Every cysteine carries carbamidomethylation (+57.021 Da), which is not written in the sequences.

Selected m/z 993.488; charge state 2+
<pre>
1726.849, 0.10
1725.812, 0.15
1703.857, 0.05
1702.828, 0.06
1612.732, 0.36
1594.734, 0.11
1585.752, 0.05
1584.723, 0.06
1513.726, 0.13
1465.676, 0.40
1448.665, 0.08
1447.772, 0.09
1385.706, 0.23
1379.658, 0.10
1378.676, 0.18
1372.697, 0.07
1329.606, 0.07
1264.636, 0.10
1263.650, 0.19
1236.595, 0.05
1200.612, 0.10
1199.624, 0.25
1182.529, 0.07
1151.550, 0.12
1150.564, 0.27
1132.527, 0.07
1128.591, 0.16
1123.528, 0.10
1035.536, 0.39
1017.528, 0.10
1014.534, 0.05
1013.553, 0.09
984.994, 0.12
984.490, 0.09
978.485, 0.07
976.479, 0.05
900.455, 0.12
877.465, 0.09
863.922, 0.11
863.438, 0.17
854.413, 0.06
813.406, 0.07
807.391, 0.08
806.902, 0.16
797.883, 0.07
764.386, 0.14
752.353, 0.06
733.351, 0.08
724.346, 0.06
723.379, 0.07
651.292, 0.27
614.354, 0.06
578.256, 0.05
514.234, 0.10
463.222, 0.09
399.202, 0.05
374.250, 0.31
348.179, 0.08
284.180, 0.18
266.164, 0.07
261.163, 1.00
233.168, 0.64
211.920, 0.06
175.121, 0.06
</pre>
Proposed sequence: DQGTAQWADLSSQFYLR (80%)
Marked peaks: y1 175.121, y15-NH3^2 863.438, y7 900.455, parent-H2O^2 984.490, parent-H2O^2 M+1 984.994, y8 1013.553, y9 1128.591, y10 1199.624, y11 1385.706, y12 1513.726, y15-NH3 1725.812

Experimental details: Sample species: Homo sapiens. Enzyme used for proteolysis: trypsin. Peptides were fragmented with HCD and the spectra were recorded on Q Exactive.